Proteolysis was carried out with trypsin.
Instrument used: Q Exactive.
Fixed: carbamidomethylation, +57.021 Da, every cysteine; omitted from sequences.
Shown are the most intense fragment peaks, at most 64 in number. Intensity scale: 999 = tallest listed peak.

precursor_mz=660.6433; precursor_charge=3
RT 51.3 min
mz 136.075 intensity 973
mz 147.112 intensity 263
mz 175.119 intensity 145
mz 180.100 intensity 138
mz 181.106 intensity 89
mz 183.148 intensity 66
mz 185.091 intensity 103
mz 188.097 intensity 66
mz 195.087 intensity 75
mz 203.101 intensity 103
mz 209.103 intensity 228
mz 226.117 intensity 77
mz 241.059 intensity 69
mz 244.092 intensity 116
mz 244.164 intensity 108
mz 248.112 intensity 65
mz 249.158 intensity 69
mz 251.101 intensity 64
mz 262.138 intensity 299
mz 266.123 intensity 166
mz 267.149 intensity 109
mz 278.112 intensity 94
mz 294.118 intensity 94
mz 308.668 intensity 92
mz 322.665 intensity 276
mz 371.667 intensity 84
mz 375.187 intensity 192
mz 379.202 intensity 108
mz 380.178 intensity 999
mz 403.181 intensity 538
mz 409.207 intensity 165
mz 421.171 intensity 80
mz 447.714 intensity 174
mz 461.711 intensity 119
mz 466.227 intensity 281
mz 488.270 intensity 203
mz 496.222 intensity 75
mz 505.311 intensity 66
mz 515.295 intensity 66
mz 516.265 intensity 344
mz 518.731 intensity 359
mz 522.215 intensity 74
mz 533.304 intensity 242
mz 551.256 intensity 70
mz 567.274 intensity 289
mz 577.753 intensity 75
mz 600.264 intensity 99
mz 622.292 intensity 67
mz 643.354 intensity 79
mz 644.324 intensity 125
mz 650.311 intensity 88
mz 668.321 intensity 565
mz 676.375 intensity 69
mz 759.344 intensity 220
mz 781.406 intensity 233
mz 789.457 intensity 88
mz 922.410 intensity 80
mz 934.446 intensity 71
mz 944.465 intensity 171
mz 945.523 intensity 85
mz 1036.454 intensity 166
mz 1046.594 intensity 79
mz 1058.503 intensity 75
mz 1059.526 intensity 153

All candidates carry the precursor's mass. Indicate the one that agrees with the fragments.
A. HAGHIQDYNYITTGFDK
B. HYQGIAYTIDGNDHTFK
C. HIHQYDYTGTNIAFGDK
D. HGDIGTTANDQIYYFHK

Option A.

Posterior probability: 99%
What each peak is: 136.075 = immonium Y; 147.112 = y1; 181.106 = a2; 185.091 = int(TT-H2O); 195.087 = int(GH); 203.101 = int(TT); 209.103 = b2; 244.092 = int(QD); 248.112 = b3-H2O; 262.138 = y2; 266.123 = b3; 278.112 = int(YN); 322.665 = b6++; 371.667 = b7-NH3++; 375.187 = a4; 380.178 = b7++; 403.181 = b4; 409.207 = y3; 421.171 = int(TGFD); 461.711 = b8++; 466.227 = y4; 488.270 = a5; 516.265 = b5; 518.731 = b9++; 567.274 = y5; 600.264 = b10++; 644.324 = b6; 650.311 = y6-H2O; 668.321 = y6; 759.344 = b7; 781.406 = y7; 922.410 = b8; 944.465 = y8; 1036.454 = b9; 1058.503 = y9